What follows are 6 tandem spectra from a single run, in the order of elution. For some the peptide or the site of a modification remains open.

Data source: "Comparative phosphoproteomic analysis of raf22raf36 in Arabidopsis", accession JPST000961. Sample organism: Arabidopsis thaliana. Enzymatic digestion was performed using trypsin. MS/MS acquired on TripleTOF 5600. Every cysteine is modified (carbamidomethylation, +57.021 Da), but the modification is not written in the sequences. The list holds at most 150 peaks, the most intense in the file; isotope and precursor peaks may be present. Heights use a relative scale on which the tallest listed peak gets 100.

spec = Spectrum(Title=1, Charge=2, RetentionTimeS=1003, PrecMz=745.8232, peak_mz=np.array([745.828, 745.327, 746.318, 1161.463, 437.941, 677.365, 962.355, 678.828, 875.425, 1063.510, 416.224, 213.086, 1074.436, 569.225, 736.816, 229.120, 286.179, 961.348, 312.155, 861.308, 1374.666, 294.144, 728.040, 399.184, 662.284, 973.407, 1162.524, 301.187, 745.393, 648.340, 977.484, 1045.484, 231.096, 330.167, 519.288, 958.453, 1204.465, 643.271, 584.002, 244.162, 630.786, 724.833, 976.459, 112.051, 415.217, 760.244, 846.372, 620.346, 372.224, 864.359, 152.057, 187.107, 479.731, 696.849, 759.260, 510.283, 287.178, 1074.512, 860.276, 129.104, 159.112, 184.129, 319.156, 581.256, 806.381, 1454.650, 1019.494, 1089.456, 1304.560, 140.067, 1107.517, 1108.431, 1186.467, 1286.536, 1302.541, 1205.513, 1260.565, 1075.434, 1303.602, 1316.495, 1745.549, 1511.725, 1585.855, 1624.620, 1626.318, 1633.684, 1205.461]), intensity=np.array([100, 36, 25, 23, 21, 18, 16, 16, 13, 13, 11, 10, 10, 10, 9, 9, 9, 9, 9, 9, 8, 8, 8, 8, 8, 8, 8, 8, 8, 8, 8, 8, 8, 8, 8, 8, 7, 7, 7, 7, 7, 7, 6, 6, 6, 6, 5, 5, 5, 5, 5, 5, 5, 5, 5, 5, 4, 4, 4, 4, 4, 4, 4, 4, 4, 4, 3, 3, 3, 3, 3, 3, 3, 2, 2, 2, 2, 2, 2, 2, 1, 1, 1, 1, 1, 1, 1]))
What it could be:
1. ETVSTS(ph)EGTFAGPK | secure, 99%
Modified residues: phosphorylation on S6
Explained intensity: 43%
Bonds covered: 10 of 13
Peak identities: 745.828 = prec(2+); 1161.463 = y11; 677.365 = y7; 875.425 = y9-H3PO4; 1063.510 = y11-H3PO4; 213.086 = b2-H2O; 1074.436 = y10; 736.816 = prec-H2O(2+); 312.155 = b3-H2O; 399.184 = b4-H2O; 973.407 = y9; 301.187 = y3; 231.096 = b2; 330.167 = b3; 519.288 = y5; 244.162 = y2; 630.786 = y12(2+); 976.459 = y10-H3PO4; 620.346 = y6; 372.224 = y4; 696.849 = prec-H3PO4(2+); 129.104 = y1-H2O; 581.256 = y11(2+); 1260.565 = y12; 1075.434 = y10 iso1

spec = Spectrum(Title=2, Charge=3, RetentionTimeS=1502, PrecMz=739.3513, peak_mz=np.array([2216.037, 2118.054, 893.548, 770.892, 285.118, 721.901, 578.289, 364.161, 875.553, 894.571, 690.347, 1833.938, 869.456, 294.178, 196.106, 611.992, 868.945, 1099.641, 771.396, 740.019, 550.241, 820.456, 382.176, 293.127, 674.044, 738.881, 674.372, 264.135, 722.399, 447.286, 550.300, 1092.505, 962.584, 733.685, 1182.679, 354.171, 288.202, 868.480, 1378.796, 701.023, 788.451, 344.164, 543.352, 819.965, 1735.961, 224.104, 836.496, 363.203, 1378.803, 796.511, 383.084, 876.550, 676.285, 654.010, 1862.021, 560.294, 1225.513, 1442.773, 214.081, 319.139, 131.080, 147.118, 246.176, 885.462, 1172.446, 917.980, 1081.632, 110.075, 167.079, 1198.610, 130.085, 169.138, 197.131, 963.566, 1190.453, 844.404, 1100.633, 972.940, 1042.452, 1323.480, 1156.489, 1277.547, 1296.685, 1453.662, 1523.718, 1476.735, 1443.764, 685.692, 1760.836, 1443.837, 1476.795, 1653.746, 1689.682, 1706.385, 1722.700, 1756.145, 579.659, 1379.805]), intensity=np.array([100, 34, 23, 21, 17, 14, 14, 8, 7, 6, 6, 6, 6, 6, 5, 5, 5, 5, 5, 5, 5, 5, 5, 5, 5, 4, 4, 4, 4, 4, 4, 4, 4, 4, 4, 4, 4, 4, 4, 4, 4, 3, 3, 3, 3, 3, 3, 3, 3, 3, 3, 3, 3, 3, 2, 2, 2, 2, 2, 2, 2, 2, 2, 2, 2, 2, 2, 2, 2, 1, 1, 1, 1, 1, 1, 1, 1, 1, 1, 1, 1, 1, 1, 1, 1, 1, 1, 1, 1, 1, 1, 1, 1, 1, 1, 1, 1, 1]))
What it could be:
1. ASGS(ph)PPVPVM(ox)HS(ph)PPRPVTVK | favoured, 70%
2. AS(ph)GSPPVPVM(ox)HS(ph)PPRPVTVK | outside chance, 20%
Peak identities under the best match: 2216.037 = prec; 893.548 = y8; 770.892 = y13(2+); 285.118 = b4-H3PO4; 721.901 = y13-H3PO4(2+); 578.289 = b7-H3PO4; 875.553 = y8-H2O; 1833.938 = y16; 868.945 = y15(2+); 1099.641 = y10-H3PO4; 771.396 = y13(2+) iso1; 382.176 = b5-H3PO4; 722.399 = y13-H3PO4(2+) iso1; 447.286 = y8(2+); 962.584 = y9-H3PO4; 733.685 = prec-NH3(3+); 868.480 = y16-H3PO4(2+); 344.164 = internal-PVM(ox); 543.352 = y5; 819.965 = y15-H3PO4(2+); 1735.961 = y16-H3PO4; 796.511 = y7; 876.550 = y8-H2O iso1; 1225.513 = b12-H3PO4; 1442.773 = y13-H3PO4; 131.080 = a2; 130.085 = y1-NH3; 1323.480 = b12; 1156.489 = b11; 1523.718 = y13-NH3; 1443.764 = y13-H3PO4 iso1

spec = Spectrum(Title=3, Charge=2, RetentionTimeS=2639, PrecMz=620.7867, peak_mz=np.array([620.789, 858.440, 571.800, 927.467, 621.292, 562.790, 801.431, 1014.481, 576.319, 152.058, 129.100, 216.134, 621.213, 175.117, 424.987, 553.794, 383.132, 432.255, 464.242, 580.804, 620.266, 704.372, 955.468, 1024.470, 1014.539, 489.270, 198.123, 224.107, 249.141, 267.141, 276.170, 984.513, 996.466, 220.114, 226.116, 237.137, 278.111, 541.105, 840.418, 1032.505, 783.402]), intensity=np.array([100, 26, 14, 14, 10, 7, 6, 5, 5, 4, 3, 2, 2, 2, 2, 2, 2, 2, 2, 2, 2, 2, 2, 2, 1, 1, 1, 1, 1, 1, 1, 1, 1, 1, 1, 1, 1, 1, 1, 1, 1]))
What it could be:
1. KSS(ph)GPQSGGVTR | secure, 98%
Modified residues: phosphorylation on S3
Explained intensity: 83%
Bonds covered: 9 of 11
Peak identities: 620.789 = prec(2+); 858.440 = y9; 571.800 = prec-H3PO4(2+); 927.467 = y10-H3PO4; 621.292 = prec(2+) iso1; 801.431 = y8; 1014.481 = y11-H3PO4; 576.319 = y6; 216.134 = b2; 175.117 = y1; 383.132 = b3; 432.255 = y4; 464.242 = y10-H3PO4(2+); 704.372 = y7; 489.270 = y5; 198.123 = b2-H2O; 276.170 = y2; 226.116 = internal-PQ; 840.418 = y9-H2O; 783.402 = y8-H2O

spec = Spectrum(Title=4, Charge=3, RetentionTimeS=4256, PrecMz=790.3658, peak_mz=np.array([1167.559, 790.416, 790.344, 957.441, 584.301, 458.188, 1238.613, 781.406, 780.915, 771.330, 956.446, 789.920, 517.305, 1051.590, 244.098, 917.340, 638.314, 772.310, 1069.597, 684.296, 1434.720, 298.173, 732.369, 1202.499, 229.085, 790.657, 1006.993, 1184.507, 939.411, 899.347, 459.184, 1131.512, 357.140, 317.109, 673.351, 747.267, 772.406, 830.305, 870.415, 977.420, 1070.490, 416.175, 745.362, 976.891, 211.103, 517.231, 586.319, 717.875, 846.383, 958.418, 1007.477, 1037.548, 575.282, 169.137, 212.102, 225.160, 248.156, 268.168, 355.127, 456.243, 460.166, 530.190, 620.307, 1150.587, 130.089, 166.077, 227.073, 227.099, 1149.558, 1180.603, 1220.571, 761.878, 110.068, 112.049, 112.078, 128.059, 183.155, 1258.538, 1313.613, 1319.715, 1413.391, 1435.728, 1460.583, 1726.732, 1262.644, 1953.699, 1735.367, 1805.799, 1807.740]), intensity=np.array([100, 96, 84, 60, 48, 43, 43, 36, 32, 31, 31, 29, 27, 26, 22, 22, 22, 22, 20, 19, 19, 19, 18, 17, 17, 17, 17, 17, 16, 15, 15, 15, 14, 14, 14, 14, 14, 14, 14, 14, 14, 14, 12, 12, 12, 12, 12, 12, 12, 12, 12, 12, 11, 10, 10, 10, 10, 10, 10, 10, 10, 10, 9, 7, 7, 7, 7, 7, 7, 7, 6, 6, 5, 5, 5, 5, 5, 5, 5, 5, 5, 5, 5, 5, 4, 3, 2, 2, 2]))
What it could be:
1. (ac)-ADQTSDSTSPVAPLSVSS(ph)PTATK | secure, 98%
Modified residues: acetylation on the N-terminus and phosphorylation on S18
Explained intensity: 44%
Bonds covered: 12 of 22
Peak identities: 1167.559 = y11; 957.441 = y9; 458.188 = b4; 1238.613 = y12; 771.330 = y7; 956.446 = y19(2+); 517.305 = y5; 917.340 = b9-H2O; 1069.597 = y11-H3PO4; 684.296 = y6; 1434.720 = y14; 298.173 = internal-PLS; 1202.499 = b12; 229.085 = b2; 1006.993 = y20(2+); 1184.507 = b12-H2O; 939.411 = y9-H2O; 357.140 = b3; 673.351 = y7-H3PO4; 747.267 = b7; 772.406 = y8-H3PO4; 830.305 = b8-H2O; 586.319 = y6-H3PO4; 717.875 = y14(2+); 575.282 = y11-H2O(2+); 248.156 = y2; 268.168 = internal-PVA; 1149.558 = y11-H2O; 1220.571 = y12-H2O; 1435.728 = y14 iso1

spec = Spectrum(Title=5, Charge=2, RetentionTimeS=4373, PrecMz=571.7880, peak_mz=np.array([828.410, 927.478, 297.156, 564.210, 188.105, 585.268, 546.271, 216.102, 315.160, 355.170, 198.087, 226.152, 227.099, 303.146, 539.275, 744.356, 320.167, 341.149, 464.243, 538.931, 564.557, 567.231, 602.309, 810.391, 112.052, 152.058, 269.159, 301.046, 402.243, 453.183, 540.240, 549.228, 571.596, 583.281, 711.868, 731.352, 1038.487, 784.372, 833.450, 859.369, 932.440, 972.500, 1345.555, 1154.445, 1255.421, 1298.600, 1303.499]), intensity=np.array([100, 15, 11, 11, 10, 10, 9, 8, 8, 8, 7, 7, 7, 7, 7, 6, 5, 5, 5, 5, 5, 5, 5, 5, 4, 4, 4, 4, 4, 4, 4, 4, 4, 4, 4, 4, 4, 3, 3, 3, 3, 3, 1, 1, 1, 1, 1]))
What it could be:
1. NTVPEQETPK | probable, 90%
Modified residues: none
Explained intensity: 49%
Bonds covered: 4 of 9
Protein: Dehydrin ERD10 (ERD10, P42759)
Taxon: Arabidopsis thaliana
Peak identities: 828.410 = y7; 927.478 = y8; 297.156 = b3-H2O; 188.105 = a2; 216.102 = b2; 198.087 = b2-H2O; 464.243 = y8(2+); 602.309 = y5; 810.391 = y7-H2O; 731.352 = y6

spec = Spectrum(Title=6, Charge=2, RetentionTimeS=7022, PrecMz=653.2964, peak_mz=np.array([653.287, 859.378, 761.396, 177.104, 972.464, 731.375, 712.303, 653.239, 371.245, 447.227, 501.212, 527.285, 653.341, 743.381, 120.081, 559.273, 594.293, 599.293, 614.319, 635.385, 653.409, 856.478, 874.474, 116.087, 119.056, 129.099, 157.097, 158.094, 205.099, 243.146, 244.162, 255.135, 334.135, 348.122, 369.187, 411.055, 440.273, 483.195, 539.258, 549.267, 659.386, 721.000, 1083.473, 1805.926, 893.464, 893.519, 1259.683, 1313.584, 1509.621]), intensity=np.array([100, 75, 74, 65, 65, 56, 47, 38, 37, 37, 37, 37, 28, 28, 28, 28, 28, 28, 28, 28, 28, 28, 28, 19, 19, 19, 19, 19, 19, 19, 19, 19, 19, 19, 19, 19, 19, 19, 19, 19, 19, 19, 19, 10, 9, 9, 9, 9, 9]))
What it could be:
1. GFELFSSS(ph)PVR | probable, 90%
2. GFELFSS(ph)SPVR | outside chance, 5%
Modified residues: phosphorylation on S8
Explained intensity: 46%
Bonds covered: 5 of 10
Peak identities under the best match: 859.378 = y7; 761.396 = y7-H3PO4; 177.104 = a2; 972.464 = y8; 712.303 = y6; 371.245 = y3; 447.227 = b4; 527.285 = y5-H3PO4; 120.081 = F immonium; 594.293 = b5; 614.319 = y6-H3PO4; 874.474 = y8-H3PO4; 158.094 = y1-NH3; 205.099 = b2; 334.135 = b3; 440.273 = y4-H3PO4; 1083.473 = y9-H2O